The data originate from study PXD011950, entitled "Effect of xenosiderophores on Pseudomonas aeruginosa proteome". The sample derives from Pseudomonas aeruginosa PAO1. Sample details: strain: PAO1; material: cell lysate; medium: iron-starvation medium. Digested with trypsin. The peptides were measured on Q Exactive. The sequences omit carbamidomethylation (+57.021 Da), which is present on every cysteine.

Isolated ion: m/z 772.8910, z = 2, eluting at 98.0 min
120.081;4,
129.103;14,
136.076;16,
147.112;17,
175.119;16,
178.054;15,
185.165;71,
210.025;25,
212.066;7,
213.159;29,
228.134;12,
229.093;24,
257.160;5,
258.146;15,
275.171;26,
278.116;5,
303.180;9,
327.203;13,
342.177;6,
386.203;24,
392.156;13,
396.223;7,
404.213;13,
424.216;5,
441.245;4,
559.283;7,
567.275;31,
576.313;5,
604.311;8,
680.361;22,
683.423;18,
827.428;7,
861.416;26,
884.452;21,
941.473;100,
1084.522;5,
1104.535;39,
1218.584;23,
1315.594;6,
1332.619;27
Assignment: VLNNYGGFLYEQK, 99%
Mods: none
Chemical formula: C72H105N17O21
Mass error: +0.2 ppm
Share of listed intensity explained: 82%
Cleavages seen: 11 of 12
From protein: Type IV pilus assembly protein PilF (pilF, Q9HXJ2)
Neutral mass: 1543.767 Da
Identified fragments:
120.081;4 (F immonium),
129.103;14 (y1-H2O),
136.076;16 (Y immonium),
147.112;17 (y1),
175.119;16 (?),
178.054;15 (?),
185.165;71 (a2),
210.025;25 (?),
212.066;7 (?),
213.159;29 (b2),
228.134;12 (internal LN),
229.093;24 (internal NN),
257.160;5 (y2-H2O),
258.146;15 (y2-NH3),
275.171;26 (y2),
278.116;5 (internal NY),
303.180;9 (?),
327.203;13 (b3),
342.177;6 (internal LNN),
386.203;24 (y3-H2O),
392.156;13 (internal NNY),
396.223;7 (?),
404.213;13 (y3),
424.216;5 (b4-NH3),
441.245;4 (b4),
559.283;7 (?),
567.275;31 (y4),
576.313;5 (a5),
604.311;8 (b5),
680.361;22 (y5),
683.423;18 (?),
827.428;7 (y6),
861.416;26 (?),
884.452;21 (y7),
941.473;100 (y8),
1084.522;5 (?),
1104.535;39 (y9),
1218.584;23 (y10),
1315.594;6 (y11-NH3),
1332.619;27 (y11)